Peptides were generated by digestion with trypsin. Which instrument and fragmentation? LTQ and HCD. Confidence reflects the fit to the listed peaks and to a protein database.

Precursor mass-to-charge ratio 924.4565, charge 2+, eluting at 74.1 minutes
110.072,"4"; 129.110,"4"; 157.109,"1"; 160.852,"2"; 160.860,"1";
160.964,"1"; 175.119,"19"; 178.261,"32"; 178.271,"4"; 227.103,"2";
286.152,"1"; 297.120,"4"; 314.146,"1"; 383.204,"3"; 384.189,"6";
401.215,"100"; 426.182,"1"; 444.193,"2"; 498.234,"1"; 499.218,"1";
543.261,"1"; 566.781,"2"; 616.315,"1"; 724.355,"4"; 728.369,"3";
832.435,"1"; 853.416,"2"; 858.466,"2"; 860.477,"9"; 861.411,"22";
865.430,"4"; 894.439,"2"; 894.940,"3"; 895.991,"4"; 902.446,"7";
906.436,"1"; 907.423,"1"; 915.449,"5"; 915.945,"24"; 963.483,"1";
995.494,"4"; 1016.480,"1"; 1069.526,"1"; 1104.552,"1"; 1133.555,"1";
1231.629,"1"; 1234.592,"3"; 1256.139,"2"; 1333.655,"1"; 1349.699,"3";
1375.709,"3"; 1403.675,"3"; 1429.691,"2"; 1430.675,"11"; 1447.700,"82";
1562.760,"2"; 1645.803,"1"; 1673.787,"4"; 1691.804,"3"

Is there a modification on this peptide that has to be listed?
None to report.

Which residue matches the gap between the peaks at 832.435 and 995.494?
Taking the difference yields 163.059, in agreement with tyrosine (Y), residue mass 163.063.

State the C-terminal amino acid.
R, arginine.

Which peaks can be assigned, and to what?
* 175.119 = y(1) +R
* 401.215 = y(3) +PE
* 853.416 = y(7)
* 1016.480 = y(8) +Y
* 1234.592 = y(10) +FA
* 1333.655 = y(11) +V
* 1562.760 = y(14) +GAT
* 1691.804 = y(15) +E
* 286.152 = b(2) +RE
* 832.435 = b(8)
* 995.494 = b(9) +Y
* 566.781 = b(10)++ +H
* 1231.629 = b(11) +V
* 616.315 = b(11)++
* 1447.700 = b(13) +TD
* 724.355 = b(13)++
* 1673.787 = b(15) +PE
* 157.109 = y(1)-H2O
* 383.204 = y(3)-H2O
* 384.189 = y(3)-NH3
* 499.218 = y(4)-NH3
* 498.234 = b(5)-NH3
* 1429.691 = b(13)-H2O
* 1430.675 = b(13)-NH3
* 1645.803 = a(15)
* 915.449 = prec-H2O++
* 915.945 = prec-NH3++
* 227.103 = int. PE
* 110.072 = immonium H

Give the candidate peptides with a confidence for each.
REGATVFAYHVTDPER
Estimated confidence: 99%
Competing matches: none close

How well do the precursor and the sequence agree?
Against the calculated m/z of 924.4554, the error is +1.2 ppm.

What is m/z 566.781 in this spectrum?
The peak at m/z 566.781 is b(10)++: the first 10 residues (REGATVFAYH), charge 2+.